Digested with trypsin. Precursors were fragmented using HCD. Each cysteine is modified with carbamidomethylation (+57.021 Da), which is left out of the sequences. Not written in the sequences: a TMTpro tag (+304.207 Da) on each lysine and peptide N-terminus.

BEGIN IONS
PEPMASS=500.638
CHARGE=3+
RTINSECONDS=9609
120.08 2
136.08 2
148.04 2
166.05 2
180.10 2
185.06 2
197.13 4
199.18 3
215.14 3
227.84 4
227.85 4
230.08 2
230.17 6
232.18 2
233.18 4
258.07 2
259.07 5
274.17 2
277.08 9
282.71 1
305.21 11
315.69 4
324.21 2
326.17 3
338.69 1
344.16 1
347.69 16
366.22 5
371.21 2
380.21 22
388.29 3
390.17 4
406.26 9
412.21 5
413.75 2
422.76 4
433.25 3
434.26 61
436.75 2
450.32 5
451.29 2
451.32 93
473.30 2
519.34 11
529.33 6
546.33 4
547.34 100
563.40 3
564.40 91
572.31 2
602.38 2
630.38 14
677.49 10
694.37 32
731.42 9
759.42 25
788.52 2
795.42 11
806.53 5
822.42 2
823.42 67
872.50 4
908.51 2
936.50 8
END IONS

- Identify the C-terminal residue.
  K = lysine.

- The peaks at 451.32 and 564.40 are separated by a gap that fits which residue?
  Gap 113.08: leucine or isoleucine (L/I), residue mass 113.08.

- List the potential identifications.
  ELM(+15.99)ELLK
Confidence in the match: firm

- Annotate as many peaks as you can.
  {"y1": 451.32, "y2": 564.40, "y2++": 282.71, "y3": 677.49, "y4": 806.53, "b1": 434.26, "b2": 547.34, "b3": 694.37, "b4": 823.42, "b5": 936.50, "y4-H2O": 788.52, "b2-H2O": 529.33, "b3-CH4SO": 630.38, "b4-CH4SO": 759.42, "b5-CH4SO": 872.50, "a1": 406.26, "a2": 519.34, "a4": 795.42, "a5": 908.51, "internal-M(+15.99)E-H2O": 259.07, "internal-M(+15.99)E": 277.08, "internal-LM(+15.99)E": 390.17, "whole tag": 305.21}

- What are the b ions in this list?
  b1, b2, b3, b4 and b5.